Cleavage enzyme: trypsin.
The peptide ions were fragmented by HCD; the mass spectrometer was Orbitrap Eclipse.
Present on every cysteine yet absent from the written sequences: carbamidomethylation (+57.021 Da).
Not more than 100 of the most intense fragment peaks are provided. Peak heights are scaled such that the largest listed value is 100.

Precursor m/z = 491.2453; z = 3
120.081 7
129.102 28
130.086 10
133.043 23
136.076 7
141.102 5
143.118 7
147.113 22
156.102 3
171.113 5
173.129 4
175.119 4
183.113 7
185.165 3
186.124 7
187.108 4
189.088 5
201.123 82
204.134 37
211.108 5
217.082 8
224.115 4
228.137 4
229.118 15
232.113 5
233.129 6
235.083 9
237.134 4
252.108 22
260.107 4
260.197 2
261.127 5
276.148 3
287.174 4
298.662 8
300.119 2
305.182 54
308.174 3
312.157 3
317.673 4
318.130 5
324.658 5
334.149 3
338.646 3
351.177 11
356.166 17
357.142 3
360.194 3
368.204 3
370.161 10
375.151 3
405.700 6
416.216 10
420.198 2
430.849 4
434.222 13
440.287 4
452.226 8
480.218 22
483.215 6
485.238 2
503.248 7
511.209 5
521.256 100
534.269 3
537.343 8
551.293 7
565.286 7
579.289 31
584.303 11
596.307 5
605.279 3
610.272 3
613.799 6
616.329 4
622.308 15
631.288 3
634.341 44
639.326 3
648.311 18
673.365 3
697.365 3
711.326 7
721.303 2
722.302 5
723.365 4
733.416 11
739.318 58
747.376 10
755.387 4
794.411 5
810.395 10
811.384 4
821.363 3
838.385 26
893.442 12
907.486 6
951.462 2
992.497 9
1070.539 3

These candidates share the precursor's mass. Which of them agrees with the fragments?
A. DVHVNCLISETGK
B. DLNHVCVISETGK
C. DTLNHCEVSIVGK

B (DLNHVCVISETGK). Looking at matched b and y ions, we get 9 for A, 19 for B and 3 for C.

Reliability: 99%
Labelled peaks:
147.11  y1
204.13  y2
305.18  y3
434.22  y4
521.26  y5
634.34  y6
317.67  y6^2+
733.42  y7
893.44  y8
992.50  y9
565.29  y10^2+
622.31  y11^2+
229.12  b2
480.22  b4
579.29  b5
739.32  b6
370.16  b6^2+
838.39  b7
951.46  b8
129.10  y1-18
130.09  y1-17
186.12  y2-18
187.11  y2-17
287.17  y3-18
416.22  y4-18
503.25  y5-18
616.33  y6-18
613.80  y11-17^2+
211.11  b2-18
721.30  b6-18
821.36  b7-17
201.12  a2
452.23  a4
551.29  a5
711.33  a6
810.40  a7
485.24  p-18^3+
189.09  SE-28 internal
217.08  SE internal
224.12  NH-28 internal
232.11  VC-28 internal
237.13  HV internal
252.11  NH internal
260.11  VC internal
300.12  SET-18 internal
318.13  SET internal
351.18  NHV internal
375.15  SETG internal
511.21  NHVC internal
133.04  immonium C(cam)